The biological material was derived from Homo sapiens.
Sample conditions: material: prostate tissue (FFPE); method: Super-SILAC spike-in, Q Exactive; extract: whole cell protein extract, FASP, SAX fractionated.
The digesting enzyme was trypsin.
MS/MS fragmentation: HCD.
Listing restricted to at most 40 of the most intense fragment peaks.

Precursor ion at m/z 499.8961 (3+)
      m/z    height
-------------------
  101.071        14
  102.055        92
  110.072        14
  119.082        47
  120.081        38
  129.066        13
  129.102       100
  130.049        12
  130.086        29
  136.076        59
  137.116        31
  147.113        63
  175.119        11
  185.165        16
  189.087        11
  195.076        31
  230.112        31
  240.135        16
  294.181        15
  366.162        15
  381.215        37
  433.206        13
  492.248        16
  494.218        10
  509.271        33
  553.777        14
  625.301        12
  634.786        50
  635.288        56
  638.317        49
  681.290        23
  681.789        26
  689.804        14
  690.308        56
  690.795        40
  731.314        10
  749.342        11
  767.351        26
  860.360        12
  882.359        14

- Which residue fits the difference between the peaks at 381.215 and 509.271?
  Observed difference: 128.056. Matching residue: glutamine (Q). Residue mass: 128.059.

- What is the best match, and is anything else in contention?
  TQKEEN[Deamidated]EEQSFK (99%)

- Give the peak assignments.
  129.102 -> y_1-H2O | 102.055 -> imm E | 147.113 -> y_1 | 690.308 -> y_11-NH3^2 | 635.288 -> y_10^2 M+1 | 634.786 -> y_10^2 | 638.317 -> y_5 | 120.081 -> imm F | 381.215 -> y_3 | 509.271 -> y_4 | 230.112 -> b_2 | 130.086 -> y_1-NH3 | 767.351 -> y_6 | 492.248 -> y_4-NH3 | 294.181 -> y_2 | 366.162 -> b_6^2 | 101.071 -> imm Q | 689.804 -> y_11-H2O^2 | 860.360 -> b_7 | 749.342 -> y_6-H2O | 731.314 -> b_6 | 494.218 -> prec-NH3^3

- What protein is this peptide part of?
  Kinesin-like protein KIF13B (KIF13B, Q9NQT8), residues 134 to 145.

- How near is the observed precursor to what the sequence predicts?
  Taking 499.8950 as the calculated m/z, the error equals +2.3 ppm.

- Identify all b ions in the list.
  b2, b6 and b7.

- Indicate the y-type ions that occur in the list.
  y1, y2, y3, y4, y5, y6 and y10.